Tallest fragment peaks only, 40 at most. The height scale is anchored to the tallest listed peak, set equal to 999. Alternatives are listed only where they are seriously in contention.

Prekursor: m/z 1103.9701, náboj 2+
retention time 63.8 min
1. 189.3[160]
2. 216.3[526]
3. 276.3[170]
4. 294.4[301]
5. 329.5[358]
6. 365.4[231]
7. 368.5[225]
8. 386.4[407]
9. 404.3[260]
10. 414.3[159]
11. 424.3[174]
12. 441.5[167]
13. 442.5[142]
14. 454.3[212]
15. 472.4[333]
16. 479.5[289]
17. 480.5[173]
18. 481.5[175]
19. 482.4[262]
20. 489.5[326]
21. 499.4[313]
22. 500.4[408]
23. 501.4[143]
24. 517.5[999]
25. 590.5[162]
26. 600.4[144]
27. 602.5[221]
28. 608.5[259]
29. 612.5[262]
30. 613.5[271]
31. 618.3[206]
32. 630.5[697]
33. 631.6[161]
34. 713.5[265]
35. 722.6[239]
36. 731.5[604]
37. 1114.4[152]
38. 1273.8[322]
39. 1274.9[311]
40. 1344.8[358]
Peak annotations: b2 (189.3), b3 (276.3), y2 (294.4), y3 (365.4), b4-H2O (386.4), b4 (404.3), y4 (479.5), b5-H2O (499.4), b5-NH3 (500.4), b5-NH3 iso1 (501.4), b5 (517.5), y5-H2O (590.5), a6 (602.5), y5 (608.5), b6-H2O (612.5), b6-NH3 (613.5), b6 (630.5), b6 iso1 (631.6), b7-H2O (713.5), y6 (722.6), b7 (731.5), y11 (1273.8), y11 iso1 (1274.9), y12 (1344.8)
Putative peptide: GMSQLITMAC[Carbamidomethyl]GSC[Carbamidomethyl]SNENAFK isolated at M+1 [moderate, 65%]; else GMSQLITMAC[Carbamidomethyl]GSC[Carbamidomethyl]SN[Deamidated]ENAFK [very weak, 20%]
A deamidated peptide is hard to tell from a heavier isotope of the unmodified one.
Source protein: 4-aminobutyrate aminotransferase, mitochondrial (Abat, P61922)
Organism: Mus musculus

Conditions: Sample organism: Mus musculus. Conditions of this sample: material: retina; genotype: RhoP23H/WT heterozygous; health: retinitis pigmentosa model (autosomal dominant). The digesting enzyme was trypsin. Mass spectrometer: Orbitrap Fusion Lumos. Fragmentation method: HCD. Fragment masses are of low resolution, good to about 0.5 m/z.